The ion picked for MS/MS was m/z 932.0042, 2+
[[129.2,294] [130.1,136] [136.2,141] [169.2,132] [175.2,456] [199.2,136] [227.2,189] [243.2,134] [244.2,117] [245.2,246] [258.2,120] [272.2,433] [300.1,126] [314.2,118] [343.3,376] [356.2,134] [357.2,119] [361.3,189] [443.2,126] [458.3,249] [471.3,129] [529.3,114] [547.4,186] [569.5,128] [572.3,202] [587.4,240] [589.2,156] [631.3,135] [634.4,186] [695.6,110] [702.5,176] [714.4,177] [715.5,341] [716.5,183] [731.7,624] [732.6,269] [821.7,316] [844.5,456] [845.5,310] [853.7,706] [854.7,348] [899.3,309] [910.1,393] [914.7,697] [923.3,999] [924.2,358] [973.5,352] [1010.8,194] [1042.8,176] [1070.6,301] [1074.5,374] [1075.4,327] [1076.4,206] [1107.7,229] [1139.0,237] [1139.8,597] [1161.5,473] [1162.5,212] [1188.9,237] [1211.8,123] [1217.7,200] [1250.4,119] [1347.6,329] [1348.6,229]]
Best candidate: GFRNGNFGVLVATNVAAR (prob. 90%)
Elemental formula: C82H131N27O23; Error: +1.5 ppm; Cleavages seen: 7 of 17; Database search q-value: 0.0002; Protein match: Nucleolar RNA helicase 2 (Ddx21, Q9JIK5); Location: 554-571; Organism: Mus musculus; Order taken from the database: G1-R3, N4-N6, G8-V9, L10-V11, T13-A17
Marked peaks:
ion	m/z
y1	175.2
y3-NH3	300.1
b3-H2O	343.3
b3	361.3
b4-NH3	458.3
y6	631.3
y7	702.5
y9	914.7
precursor-H2O^2+	923.3
y11	1070.6
b11	1161.5
b11 M+1	1162.5
y12	1217.7

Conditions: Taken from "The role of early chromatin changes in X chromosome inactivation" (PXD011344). The sample was sourced from Mus musculus. Experimental condition: strain: TX1072 female embryonic stem cell line or derived clone; material: embryonic stem cell nuclear extract; extract: anti-FLAG immunoprecipitation, on-bead digest. The digest was prepared with trypsin. Instrument: Orbitrap Fusion (fragmentation by HCD). MS2 resolution: low (0.5 m/z tolerance).